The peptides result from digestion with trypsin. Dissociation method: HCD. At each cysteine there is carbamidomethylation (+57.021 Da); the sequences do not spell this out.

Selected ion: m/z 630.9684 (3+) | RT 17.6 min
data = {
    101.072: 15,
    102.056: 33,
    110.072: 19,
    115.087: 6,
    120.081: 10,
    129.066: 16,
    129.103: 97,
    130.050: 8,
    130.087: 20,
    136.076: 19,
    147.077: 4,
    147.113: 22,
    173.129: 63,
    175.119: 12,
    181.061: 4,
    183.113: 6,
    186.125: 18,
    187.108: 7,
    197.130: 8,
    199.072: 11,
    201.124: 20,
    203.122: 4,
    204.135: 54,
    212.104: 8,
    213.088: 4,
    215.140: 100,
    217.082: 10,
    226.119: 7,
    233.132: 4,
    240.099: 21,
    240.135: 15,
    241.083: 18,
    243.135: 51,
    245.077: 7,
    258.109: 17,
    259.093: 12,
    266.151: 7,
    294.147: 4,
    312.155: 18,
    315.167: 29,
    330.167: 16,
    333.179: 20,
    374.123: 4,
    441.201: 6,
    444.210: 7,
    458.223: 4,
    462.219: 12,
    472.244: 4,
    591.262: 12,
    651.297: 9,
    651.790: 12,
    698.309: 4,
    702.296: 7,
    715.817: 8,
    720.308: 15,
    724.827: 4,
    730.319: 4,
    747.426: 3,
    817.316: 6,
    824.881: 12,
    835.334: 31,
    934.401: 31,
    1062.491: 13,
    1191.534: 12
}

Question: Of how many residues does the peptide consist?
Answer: It contains 16 residues.

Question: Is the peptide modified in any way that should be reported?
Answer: No, nothing to report.

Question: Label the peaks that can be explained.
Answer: 147.113 y1; 204.135 y2; 333.179 y3; 462.219 y4; 591.262 y5; 720.308 y6; 835.334 y7; 934.401 y8; 1062.491 y9; 1191.534 y10; 724.827 y12++; 824.881 y14++; 243.135 b2; 330.167 b3; 129.103 y1-H2O; 130.087 y1-NH3; 186.125 y2-H2O; 187.108 y2-NH3; 315.167 y3-H2O; 444.210 y4-H2O; 702.296 y6-H2O; 817.316 y7-H2O; 651.297 y11-H2O++; 651.790 y11-NH3++; 715.817 y12-H2O++; 312.155 b3-H2O; 215.140 a2; 173.129 SL-CO internal; 183.113 SL-H2O internal; 199.072 ES-H2O internal; 201.124 SL internal; 217.082 ES internal; 240.099 EQ-H2O internal; 241.083 EE-H2O internal; 245.077 DE internal; 258.109 EQ internal; 259.093 EE internal; 374.123 DEE internal; 458.223 SLEQ internal; 472.244 EKVD internal; 101.072 immonium Q; 102.056 immonium E

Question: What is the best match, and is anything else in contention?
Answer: IESLEQEKVDEEEEGK (prob. 99%)

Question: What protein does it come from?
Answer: Protein phosphatase 1 regulatory subunit 12A (PPP1R12A, O14974), residues 334 to 349.